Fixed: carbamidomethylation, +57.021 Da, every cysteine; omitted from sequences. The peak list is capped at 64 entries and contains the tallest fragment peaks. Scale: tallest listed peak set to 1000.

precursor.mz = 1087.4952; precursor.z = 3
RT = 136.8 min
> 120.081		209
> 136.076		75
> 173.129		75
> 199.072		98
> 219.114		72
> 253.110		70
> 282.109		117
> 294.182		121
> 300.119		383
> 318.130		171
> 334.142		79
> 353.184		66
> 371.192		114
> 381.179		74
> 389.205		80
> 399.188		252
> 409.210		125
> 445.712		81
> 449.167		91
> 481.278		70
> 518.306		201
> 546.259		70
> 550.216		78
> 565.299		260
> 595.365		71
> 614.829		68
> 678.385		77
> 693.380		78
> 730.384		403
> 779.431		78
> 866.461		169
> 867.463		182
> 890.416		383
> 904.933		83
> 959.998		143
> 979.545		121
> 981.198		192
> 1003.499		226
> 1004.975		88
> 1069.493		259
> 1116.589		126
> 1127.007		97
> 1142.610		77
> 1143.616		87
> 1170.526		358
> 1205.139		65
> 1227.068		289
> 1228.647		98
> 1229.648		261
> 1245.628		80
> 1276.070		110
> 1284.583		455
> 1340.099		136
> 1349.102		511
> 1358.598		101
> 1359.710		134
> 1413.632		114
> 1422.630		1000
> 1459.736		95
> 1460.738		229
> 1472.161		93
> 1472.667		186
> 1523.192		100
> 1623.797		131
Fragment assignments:
ion	m/z
y4	518.31
y6 +PD	730.38
y7 +C	890.42
y7 2+	445.71
y8 +L	1003.50
y9 +L	1116.59
y10 +E	1245.63
y14 2+	904.93
y16 2+ +AE	1004.98
y17 2+ +E	1069.49
y18 2+ +D	1127.01
y19 2+ +S	1170.53
y20 2+ +L	1227.07
y21 2+ +D	1284.58
y22 2+ +E	1349.10
y23 2+ +F	1422.63
y24 2+ +V	1472.16
b3 +EST	318.13
y21-NH3 2+	1276.07
y22-H2O 2+	1340.10
y23-H2O 2+	1413.63
b2-H2O	199.07
b3-H2O	300.12
b4-H2O	399.19
b5-H2O	546.26
imm(F)	120.08
imm(Y)	136.08
y24 2+ M+1	1472.67
Match: ESTVFEDLSDEAERDEYELLCPDNTRK
Est. probability: 0.99
Error: +5.4 ppm
Cleavages seen: 16 of 26
Protein match: Lactotransferrin (LTF, P02788)
Neutral mass: 3259.464 Da
Residues whose order the peaks leave open: E1-T3, A12-E13, R14-Y17, P22-D23, N24-K27

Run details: The sample was taken from Homo sapiens. Sample conditions: material: stimulated saliva; extract: LysC and trypsin digest; method: nano-LC C18 reversed phase, Q Exactive HF, top12 DDA HCD. Digest: trypsin. How were the ions fragmented? By HCD.